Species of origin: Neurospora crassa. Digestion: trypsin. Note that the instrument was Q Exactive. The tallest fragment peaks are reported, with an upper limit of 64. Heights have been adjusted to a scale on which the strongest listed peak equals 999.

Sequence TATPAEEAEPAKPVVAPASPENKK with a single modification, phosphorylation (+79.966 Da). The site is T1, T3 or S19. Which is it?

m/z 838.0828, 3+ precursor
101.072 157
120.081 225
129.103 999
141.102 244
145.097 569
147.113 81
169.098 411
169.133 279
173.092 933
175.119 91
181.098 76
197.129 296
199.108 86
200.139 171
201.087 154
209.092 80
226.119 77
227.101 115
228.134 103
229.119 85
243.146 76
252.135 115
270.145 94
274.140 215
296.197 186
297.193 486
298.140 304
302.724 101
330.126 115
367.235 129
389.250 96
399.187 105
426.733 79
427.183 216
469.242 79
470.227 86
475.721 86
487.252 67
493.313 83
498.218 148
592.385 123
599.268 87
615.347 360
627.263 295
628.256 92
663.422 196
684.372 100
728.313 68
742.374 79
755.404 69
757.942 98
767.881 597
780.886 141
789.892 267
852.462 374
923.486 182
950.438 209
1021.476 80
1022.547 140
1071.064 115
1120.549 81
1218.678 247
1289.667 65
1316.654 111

Site = S19; peptide = TATPAEEAEPAKPVVAPAS(ph)PENKK. Placement on S19 fits b3 at 274.140, y8 at 950.438 and y12 at 1316.654; placement on T3 does not. Checked against b2 at 173.092, b3 at 274.140 and y8 at 950.438: S19 fits, no fit for T1.

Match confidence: 0.99
Fragment matches: y1 147.113, y3 389.250, y5 615.347, y8 950.438, y8 2+ 475.721, y9 1021.476, y10 1120.549, y12 1316.654, b2 173.092, b3 274.140, y1-H2O 129.103, y6-H3PO4 684.372, y7-H3PO4 755.404, y8-H3PO4 852.462, y8-H3PO4 2+ 426.733, y9-H3PO4 923.486, y12-H3PO4 1218.678, y15-H3PO4 2+ 757.942, y21-H3PO4 2+ 1071.064, a2 145.097, internal ATP-H2O 252.135, internal ATP 270.145, internal PVV 296.197, internal PAK 297.193, internal PAE 298.140, internal PVVA 367.235, internal TPAE 399.187, internal PAEE 427.183, internal PENK 469.242, internal PAKPV 493.313, internal PAEEA 498.218, internal PAKPVV 592.385, internal PAEEAE 627.263